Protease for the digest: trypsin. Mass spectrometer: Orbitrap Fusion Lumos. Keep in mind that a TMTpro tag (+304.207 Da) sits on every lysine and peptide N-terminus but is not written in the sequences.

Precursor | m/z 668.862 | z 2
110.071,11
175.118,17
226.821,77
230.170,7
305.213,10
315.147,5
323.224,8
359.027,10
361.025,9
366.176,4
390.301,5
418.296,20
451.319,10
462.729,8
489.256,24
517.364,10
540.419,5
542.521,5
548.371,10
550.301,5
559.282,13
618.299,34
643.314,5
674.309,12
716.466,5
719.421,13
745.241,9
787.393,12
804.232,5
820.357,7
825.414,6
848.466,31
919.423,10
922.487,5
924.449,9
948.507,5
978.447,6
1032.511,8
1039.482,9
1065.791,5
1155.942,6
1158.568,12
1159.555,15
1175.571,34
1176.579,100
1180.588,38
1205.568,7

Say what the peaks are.
618.299 [y4]; 848.466 [b5]; 489.256 [y3]; 418.296 [b1]; 175.118 [y1]; 719.421 [b4]; 517.364 [b2]; 305.213 [cleaved tag]; 919.423 [y7]; 820.357 [y6]; 390.301 [a1]

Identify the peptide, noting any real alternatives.
1. LVSDEWQR | 0.98

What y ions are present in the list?
y1, y3, y4, y6 and y7.

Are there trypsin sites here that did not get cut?
No missed sites.